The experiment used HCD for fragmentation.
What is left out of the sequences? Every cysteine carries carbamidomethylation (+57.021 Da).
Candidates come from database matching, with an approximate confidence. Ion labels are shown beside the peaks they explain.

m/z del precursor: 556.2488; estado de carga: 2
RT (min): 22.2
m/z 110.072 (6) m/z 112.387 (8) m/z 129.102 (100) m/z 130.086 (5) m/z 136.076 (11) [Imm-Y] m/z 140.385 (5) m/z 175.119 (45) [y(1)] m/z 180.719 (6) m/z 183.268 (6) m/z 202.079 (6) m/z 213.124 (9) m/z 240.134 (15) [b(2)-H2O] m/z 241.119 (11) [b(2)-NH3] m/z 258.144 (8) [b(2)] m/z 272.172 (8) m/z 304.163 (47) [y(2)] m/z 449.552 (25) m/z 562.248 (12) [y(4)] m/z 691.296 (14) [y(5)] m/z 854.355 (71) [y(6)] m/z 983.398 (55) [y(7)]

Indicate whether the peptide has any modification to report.
Modifications to report: none.

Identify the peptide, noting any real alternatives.
* KEYEEEER (prob. 99%)

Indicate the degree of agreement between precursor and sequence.
Computed m/z 556.2487, giving +0.1 ppm error.

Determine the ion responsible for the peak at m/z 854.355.
The peak at m/z 854.355 is the ion y(6), which here means the last 6 residues (YEEEER), charge 1+.

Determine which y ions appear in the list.
y1, y2, y4, y5, y6 and y7.

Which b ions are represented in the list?
b2.